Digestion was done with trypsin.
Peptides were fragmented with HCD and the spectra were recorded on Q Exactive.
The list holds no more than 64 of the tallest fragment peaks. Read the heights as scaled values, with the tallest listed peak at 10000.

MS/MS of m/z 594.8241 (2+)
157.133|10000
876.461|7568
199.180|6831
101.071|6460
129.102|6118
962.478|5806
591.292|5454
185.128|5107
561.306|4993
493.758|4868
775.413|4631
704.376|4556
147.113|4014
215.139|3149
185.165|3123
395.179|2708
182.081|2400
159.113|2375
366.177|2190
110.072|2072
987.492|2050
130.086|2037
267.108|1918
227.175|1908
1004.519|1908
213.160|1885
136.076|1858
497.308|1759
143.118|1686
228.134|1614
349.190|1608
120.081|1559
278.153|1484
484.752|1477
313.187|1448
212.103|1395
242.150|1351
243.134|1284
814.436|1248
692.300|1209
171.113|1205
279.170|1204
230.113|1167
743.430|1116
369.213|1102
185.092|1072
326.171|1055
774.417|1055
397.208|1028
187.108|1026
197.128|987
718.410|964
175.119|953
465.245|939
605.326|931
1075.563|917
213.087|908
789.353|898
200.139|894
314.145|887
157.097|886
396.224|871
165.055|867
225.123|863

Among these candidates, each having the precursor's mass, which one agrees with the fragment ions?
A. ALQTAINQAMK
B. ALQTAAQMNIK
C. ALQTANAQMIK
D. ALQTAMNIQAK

Candidate A: ALQTAINQAMK. Matched fragment ions of the b and y series: 10 for A, 7 for B, 7 for C and 7 for D.

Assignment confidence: confident
Ion assignments:
imm Q: 101.071
y1-H2O: 129.102
y1-NH3: 130.086
y1: 147.113
a2: 157.133
b2: 185.128
y2: 278.153
b3: 313.187
int. NQA: 314.145
y3: 349.190
b4-H2O: 396.224
b4-NH3: 397.208
y9-H2O++: 493.758
y5: 591.292
y6: 704.376
y7: 775.413
y8: 876.461
y9-NH3: 987.492
y9: 1004.519